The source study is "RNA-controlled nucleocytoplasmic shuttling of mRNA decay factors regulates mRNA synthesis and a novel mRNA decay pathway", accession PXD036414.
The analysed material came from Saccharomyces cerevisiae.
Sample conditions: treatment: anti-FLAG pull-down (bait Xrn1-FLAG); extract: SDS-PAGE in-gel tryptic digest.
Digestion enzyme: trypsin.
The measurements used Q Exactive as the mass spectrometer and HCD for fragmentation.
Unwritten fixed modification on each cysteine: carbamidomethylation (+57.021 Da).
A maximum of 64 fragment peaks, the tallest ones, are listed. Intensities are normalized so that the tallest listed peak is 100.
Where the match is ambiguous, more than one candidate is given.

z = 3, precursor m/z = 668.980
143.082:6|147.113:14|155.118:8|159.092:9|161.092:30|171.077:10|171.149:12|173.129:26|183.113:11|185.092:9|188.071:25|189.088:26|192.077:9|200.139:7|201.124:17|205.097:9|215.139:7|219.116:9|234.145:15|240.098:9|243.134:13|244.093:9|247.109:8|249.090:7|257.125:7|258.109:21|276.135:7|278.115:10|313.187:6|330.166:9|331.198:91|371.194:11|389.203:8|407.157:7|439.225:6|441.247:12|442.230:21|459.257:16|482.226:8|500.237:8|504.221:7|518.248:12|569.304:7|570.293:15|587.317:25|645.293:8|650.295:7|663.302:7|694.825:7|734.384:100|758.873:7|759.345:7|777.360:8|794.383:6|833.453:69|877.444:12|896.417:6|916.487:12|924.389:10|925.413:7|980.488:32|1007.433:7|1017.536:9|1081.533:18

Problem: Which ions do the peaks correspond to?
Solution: 147.113 = y1+, 234.145 = y2+, 331.198 = y3+, 459.257 = y4+, 587.317 = y5+, 734.384 = y6+, 833.453 = y7+, 980.488 = y8+, 1081.533 = y9+, 189.088 = b2+, 389.203 = b4+, 518.248 = b5+, 924.389 = b8+, 313.187 = y3-H2O+, 441.247 = y4-H2O+, 442.230 = y4-NH3+, 569.304 = y5-H2O+, 570.293 = y5-NH3+, 916.487 = y8-CH4SO+, 1017.536 = y9-CH4SO+, 171.077 = b2-H2O+, 258.109 = b3-H2O+, 371.194 = b4-H2O+, 500.237 = b5-H2O+, 1007.433 = b9-H2O+, 161.092 = a2+, 663.302 = p-NH3+++, 173.129 = internal-SL-CO, 183.113 = internal-SL-H2O, 185.092 = internal-PS, 201.124 = internal-SL, 215.139 = internal-LE-CO, 219.116 = internal-M(+15.99)V-CO, 243.134 = internal-LE, 244.093 = internal-NE, 247.109 = internal-M(+15.99)V, 249.090 = internal-TM(+15.99), 257.125 = internal-QQ, 276.135 = internal-FQ, 278.115 = internal-YN, 330.166 = internal-SLE, 407.157 = internal-EYN

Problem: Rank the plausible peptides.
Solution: TSSLEYNETM(+15.99)VFQQPSK - very strong

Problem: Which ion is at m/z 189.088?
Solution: The peak at m/z 189.088 belongs to b2+, i.e. the first 2 residues (TS), charge 1+.

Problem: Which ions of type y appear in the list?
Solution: y1, y2, y3, y4, y5, y6, y7, y8 and y9.